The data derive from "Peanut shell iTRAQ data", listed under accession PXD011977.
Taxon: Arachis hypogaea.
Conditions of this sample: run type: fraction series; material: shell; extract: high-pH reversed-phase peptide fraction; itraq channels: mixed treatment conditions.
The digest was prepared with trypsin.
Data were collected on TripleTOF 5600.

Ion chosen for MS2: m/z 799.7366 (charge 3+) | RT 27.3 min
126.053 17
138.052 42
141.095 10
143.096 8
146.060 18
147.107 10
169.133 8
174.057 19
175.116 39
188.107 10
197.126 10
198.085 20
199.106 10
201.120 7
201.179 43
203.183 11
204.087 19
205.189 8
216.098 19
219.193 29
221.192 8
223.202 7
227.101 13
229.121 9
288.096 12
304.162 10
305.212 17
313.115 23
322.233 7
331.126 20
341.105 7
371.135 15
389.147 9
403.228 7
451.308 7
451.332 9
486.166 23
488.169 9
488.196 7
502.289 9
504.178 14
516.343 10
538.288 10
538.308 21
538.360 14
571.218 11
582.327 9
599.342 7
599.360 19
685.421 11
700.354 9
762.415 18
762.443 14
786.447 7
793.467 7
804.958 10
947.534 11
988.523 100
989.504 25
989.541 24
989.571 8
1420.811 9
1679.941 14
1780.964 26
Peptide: [+42.0106]-MNTDITASTK[+304.2054]PEYPVIDR
Probability: 99%
Elemental formula: C97[13C]7H169N26[15N]O35S
Calculated mass: 2396.2200 Da
Matched intensity: 45%
Measured neutral mass: 2396.188 Da
Order not shown by the fragments: S8-T9, P11-E12, I16-D17
Annotated peaks: 174.057 -> b1, 175.116 -> y1, 288.096 -> b2, 305.212 -> cleaved tag, 313.115 -> int NTD-18, 331.126 -> int NTD, 371.135 -> b3-18, 389.147 -> b3, 403.228 -> y3, 486.166 -> b4-18, 502.289 -> y4, 504.178 -> b4, 582.327 -> y5-17, 599.360 -> y5, 762.415 -> y6, 804.958 -> y11(2+), 947.534 -> y14(2+), 988.523 -> y8, 989.504 -> b15-17(2+), 1420.811 -> y9, 1679.941 -> y12, 1780.964 -> y13